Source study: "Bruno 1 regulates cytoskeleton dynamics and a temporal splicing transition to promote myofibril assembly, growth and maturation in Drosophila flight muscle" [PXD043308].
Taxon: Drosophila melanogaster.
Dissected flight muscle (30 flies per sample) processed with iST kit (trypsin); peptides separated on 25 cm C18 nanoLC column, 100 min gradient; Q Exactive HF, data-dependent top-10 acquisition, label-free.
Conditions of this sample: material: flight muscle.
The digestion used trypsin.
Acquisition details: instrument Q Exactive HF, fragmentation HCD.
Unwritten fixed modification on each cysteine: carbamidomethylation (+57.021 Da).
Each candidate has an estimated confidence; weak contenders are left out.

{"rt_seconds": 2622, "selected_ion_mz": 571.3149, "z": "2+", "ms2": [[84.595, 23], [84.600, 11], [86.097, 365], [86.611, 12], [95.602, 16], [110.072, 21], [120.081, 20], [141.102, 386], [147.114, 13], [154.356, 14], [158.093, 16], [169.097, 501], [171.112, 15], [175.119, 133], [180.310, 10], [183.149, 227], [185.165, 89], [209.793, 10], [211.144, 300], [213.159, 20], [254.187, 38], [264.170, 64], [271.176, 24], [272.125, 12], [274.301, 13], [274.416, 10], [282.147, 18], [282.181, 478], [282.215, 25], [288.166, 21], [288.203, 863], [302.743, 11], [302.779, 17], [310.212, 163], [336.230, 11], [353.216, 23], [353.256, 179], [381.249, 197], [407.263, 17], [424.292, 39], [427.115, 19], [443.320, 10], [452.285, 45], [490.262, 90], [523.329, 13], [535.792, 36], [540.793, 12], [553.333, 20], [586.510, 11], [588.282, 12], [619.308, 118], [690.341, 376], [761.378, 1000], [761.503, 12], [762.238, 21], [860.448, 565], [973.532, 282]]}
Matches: {"APLVAAESDIR": "99%"}
Modified residues: none; Molecular formula: C49H84N14O17; Calculated mass: 1140.6139 Da; Cleavages seen: 9 of 10; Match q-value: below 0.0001; Protein match: Z band alternatively spliced PDZ-motif protein 67, isoform G (Zasp67, Q9VT49); Protein's organism: Drosophila melanogaster; Measured neutral mass: 1140.615 Da; Order not shown by the fragments: S8-D9
Explained peaks:
| m/z | ion |
|---|---|
| 175.12 | y1 |
| 288.20 | y2 |
| 490.26 | y4 |
| 619.31 | y5 |
| 690.34 | y6 |
| 761.38 | y7 |
| 860.45 | y8 |
| 973.53 | y9 |
| 535.79 | y10 2+ |
| 169.10 | b2 |
| 282.18 | b3 |
| 381.25 | b4 |
| 452.29 | b5 |
| 523.33 | b6 |
| 158.09 | y1-NH3 |
| 271.18 | y2-NH3 |
| 264.17 | b3-H2O |
| 141.10 | a2 |
| 254.19 | a3 |
| 353.26 | a4 |
| 424.29 | a5 |
| 171.11 | internal-VA |
| 183.15 | internal-PL-CO |
| 185.17 | internal-LV-CO |
| 211.14 | internal-PL |
| 213.16 | internal-LV |
| 272.13 | internal-AAE |
| 310.21 | internal-PLV |
| 86.10 | immonium L/I |